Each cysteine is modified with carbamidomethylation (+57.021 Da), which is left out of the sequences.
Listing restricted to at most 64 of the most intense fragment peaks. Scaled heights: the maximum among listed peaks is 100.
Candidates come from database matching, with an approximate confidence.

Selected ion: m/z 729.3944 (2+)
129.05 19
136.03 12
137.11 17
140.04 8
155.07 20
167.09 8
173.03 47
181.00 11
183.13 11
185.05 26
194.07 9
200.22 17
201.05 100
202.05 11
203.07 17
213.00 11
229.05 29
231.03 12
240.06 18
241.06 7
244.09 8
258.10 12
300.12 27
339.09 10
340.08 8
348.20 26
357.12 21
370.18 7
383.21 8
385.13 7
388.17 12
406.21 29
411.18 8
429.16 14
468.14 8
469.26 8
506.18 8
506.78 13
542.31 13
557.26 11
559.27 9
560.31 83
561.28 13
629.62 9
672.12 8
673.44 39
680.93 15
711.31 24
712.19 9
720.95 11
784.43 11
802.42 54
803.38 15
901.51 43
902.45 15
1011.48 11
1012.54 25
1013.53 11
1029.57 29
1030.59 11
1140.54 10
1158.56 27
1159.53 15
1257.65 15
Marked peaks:
155.07	y1+ +K(+8)
348.20	y3+ +GK(+8)
560.31	y5+ +PD
673.44	y6+ +L
802.42	y7+ +E
901.51	y8+ +V
1029.57	y9+ +Q
1158.56	y10+ +E
1257.65	y11+ +V
201.05	b2+ +AE
300.12	b3+ +V
429.16	b4+ +E
557.26	b5+ +Q
137.11	y1-H2O+
542.31	y5-H2O+
784.43	y7-H2O+
1012.54	y9-NH3+
1140.54	y10-H2O+
183.13	b2-H2O+
411.18	b4-H2O+
173.03	a2+
561.28	y5+ isotope
803.38	y7+ isotope
902.45	y8+ isotope
1013.53	y9-NH3+ isotope
1030.59	y9+ isotope
1159.53	y10+ isotope
Peptide: AEVEQVELPDGK(+8)K(+8)
Posterior probability: 99%
PTMs: a heavy SILAC label on K12 and a heavy SILAC label on K13
Theoretical neutral mass: 1456.7744 Da
Explained intensity: 60%
Precursor neutral mass: 1456.774 Da
Stretches of unproven order: A1-E2, P9-D10, G11-K12

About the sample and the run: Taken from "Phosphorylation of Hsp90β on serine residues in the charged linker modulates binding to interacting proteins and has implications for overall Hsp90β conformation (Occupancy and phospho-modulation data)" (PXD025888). The sample was obtained from Homo sapiens. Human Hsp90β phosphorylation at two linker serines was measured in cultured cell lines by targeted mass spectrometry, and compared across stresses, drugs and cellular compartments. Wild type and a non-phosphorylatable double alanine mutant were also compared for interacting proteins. The mass spectrometer was Orbitrap Fusion. Fragment tolerance: 0.5 m/z.